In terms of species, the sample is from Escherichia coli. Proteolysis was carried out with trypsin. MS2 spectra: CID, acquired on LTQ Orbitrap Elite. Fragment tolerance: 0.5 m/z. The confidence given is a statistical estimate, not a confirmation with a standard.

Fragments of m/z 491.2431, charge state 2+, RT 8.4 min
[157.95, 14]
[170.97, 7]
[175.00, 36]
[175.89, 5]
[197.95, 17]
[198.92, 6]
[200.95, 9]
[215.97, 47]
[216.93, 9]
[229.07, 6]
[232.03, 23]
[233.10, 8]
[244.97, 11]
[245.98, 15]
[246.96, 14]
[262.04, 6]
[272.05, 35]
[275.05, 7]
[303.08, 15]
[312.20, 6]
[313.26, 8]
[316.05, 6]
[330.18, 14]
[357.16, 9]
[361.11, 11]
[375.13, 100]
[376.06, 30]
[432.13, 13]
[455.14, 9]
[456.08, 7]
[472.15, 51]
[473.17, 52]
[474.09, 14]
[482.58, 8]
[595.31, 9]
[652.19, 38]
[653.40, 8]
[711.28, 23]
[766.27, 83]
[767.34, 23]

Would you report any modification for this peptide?
The answer is no.

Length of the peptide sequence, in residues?
The peptide has 9 residues.

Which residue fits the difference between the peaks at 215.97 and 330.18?
gap=114.21; residue=asparagine (N); residue mass=114.04

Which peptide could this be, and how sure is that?
SKNGYEGAR
Conf.: 99%
Also possible: n/a

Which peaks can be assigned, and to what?
175.00: y1; 245.98: y2; 303.08: y3; 432.13: y4; 595.31: y5; 652.19: y6; 766.27: y7; 215.97: b2; 330.18: b3; 157.95: y1-NH3; 229.07: y2-NH3; 197.95: b2-H2O; 312.20: b3-H2O; 313.26: b3-NH3; 767.34: y7 isotope

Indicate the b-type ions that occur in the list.
b2 and b3.

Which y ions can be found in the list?
y1, y2, y3, y4, y5, y6 and y7.